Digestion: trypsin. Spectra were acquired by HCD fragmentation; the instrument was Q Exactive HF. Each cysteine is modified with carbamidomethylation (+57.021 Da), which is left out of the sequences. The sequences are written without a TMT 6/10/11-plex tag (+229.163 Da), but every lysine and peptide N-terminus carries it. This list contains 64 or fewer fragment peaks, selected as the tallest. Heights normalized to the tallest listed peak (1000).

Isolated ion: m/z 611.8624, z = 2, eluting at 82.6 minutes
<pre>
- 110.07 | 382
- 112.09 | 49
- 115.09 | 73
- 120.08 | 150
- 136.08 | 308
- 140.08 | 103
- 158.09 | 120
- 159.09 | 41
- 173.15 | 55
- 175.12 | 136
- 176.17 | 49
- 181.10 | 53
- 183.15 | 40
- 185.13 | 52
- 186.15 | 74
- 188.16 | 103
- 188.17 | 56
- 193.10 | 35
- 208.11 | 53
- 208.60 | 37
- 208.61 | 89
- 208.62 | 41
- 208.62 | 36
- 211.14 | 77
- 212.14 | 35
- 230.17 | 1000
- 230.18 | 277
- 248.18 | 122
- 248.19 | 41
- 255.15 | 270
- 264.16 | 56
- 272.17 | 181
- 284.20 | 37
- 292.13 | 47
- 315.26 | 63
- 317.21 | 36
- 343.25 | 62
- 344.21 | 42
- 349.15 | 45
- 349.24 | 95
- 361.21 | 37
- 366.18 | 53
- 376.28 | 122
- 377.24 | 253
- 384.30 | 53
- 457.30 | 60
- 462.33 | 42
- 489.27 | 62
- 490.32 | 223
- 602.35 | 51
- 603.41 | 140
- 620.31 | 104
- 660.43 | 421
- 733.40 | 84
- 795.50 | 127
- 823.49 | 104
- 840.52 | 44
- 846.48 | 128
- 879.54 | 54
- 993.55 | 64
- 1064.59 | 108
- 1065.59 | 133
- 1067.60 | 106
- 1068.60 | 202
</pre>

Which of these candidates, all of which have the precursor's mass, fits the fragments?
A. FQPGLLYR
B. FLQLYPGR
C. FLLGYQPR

C; FLLGYQPR. Number of matched b and y ions: 4 for A, 5 for B and 10 for C.

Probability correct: 99%
Peak identities: cleaved tag at 230.17, b4 at 660.43, imm(Y) at 136.08, y2-17 at 255.15, b1 at 377.24, b2 at 490.32, y2 at 272.17, imm(F) at 120.08, b3 at 603.41, y1 at 175.12, y7 at 846.48, a5 at 795.50, y1-17 at 158.09, b5 at 823.49, y5 at 620.31, a1 at 349.24, y6 at 733.40, imm(R-17) at 112.09, int. GYQ at 349.15, a2 at 462.33, int. LLG at 284.20